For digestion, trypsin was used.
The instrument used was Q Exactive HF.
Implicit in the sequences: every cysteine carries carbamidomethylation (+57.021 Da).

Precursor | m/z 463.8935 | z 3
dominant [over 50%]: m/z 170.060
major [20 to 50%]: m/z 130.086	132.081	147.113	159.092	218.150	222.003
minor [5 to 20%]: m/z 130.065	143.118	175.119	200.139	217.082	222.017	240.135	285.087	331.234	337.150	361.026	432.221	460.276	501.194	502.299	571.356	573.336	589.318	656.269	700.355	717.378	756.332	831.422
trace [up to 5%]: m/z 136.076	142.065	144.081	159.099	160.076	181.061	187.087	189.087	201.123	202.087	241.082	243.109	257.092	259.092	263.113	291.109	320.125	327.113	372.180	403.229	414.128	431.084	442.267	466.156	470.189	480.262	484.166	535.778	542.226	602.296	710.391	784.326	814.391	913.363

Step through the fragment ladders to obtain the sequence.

Taking the precursor at m/z 463.8935 with its charge of 3+, we get a neutral mass of 1388.659 Da.

In the y series, reading runs from the C-terminus and begins at water plus a proton (19.018):
y1 147.113: +128.095 = K
y2 218.150: +71.037 = A
y3 331.234: +113.084 = L/I
y4 460.276: +129.042 = E
y5 589.318: +129.042 = E
y6 717.378: +128.060 = Q
y7 831.422: +114.044 = N
From the last y ion to the intact peptide (MH+): 558.24 = a gap, left open

These singly charged ions give only part of the sequence: <558.24>NQEELAK. Read L as L or I.

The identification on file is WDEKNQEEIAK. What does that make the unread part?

558.24: WDEK, 558.244 by calculation
The peptide's calculated mass is 1388.657 Da.

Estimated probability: 0.99
Peak identities: 147.113 is y1; 218.150 is y2; 331.234 is y3; 460.276 is y4; 589.318 is y5; 717.378 is y6; 831.422 is y7; 480.262 is y8^2; 602.296 is y10^2; 337.150 is b5^2; 130.086 is y1-NH3; 200.139 is y2-H2O; 201.123 is y2-NH3; 442.267 is y4-H2O; 700.355 is y6-NH3; 814.391 is y7-NH3; 535.778 is y9-H2O^2; 542.226 is b4-NH3; 656.269 is b5-NH3; 784.326 is b6-NH3; 913.363 is b7-NH3; 372.180 is int EEI; 501.194 is int NQEE; 159.092 is imm W